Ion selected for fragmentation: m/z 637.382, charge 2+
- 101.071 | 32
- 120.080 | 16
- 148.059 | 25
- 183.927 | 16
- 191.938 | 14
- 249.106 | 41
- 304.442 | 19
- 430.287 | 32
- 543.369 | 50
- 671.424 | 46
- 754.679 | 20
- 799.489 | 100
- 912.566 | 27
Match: [+229.1629]-SLLQQLLTE (prob. 99%)
Modifications: a TMT 6/10/11-plex tag on the N-terminus
Elemental formula: C54[13C]4H101N12[15N]O18
Calculated mass: 1272.7492 Da
Backbone bonds with an ion: 7 of 8
Protein's organism: Gallus gallus
Precursor neutral mass: 1272.749 Da
Order not fixed by the main ion series: S1-L2
Peak assignments: 101.071 = immonium Q; 148.059 = y1; 249.106 = y2; 430.287 = b2; 543.369 = b3; 671.424 = b4; 799.489 = b5; 912.566 = b6

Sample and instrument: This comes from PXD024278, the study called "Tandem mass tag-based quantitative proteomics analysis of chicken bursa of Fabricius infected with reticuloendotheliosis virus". The sample analysed here came from Gallus gallus. Recorded for this sample: strain: specific-pathogen-free chicken; material: bursa of Fabricius; fraction: 8. Cleavage enzyme: trypsin. Fragmentation: HCD; instrument: Q Exactive Plus.